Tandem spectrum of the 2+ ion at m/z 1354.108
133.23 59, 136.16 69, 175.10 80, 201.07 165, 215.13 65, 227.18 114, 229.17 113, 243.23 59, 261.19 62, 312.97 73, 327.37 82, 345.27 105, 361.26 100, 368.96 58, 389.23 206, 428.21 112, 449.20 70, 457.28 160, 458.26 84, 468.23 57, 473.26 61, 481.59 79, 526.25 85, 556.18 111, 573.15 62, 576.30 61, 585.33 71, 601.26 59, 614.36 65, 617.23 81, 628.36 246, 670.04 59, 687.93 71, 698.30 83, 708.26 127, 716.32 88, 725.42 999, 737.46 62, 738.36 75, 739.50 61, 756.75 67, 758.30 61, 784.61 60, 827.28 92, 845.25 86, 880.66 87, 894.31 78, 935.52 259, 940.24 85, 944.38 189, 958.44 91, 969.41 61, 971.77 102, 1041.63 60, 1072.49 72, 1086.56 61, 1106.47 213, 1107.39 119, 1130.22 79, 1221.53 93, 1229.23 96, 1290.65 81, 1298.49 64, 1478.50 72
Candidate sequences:
- PMC(+57.02)PDDEVWVADADGNPLPPGEIGR - near certain
Chemical formula: C116H175N31O40S2; Monoisotopic mass: 2706.2054 Da; Neutral mass: 2706.201 Da; Stretches of unproven order: P1-M2, P4-D5, W9-V10, A11-A13, G15-N16, P17-L18, P20-E22, I23-G24
Peak identities: y1 at 175.10, a2 at 201.07, y2-NH3 at 215.13, b2 at 229.17, y3-H2O at 327.37, y3 at 345.27, a3 at 361.26, b3 at 389.23, y4-NH3 at 457.28, b4-H2O at 468.23, a5 at 573.15, b5 at 601.26, y6 at 628.36, b6-H2O at 698.30, b6 at 716.32, y7 at 725.42, b7-H2O at 827.28, b7 at 845.25, y9 at 935.52, b8 at 944.38, y11 at 1106.47, y11 iso1 at 1107.39, y12 at 1221.53, b10 at 1229.23

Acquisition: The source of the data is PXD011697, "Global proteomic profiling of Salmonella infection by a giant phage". Material from Salmonella phage SPN3US was analysed. Sample conditions: material: cells; medium: M9CA medium with glucose. Digestion enzyme: trypsin. Mass spectrometer: Orbitrap Fusion Lumos. Fragment tolerance: 0.5 m/z.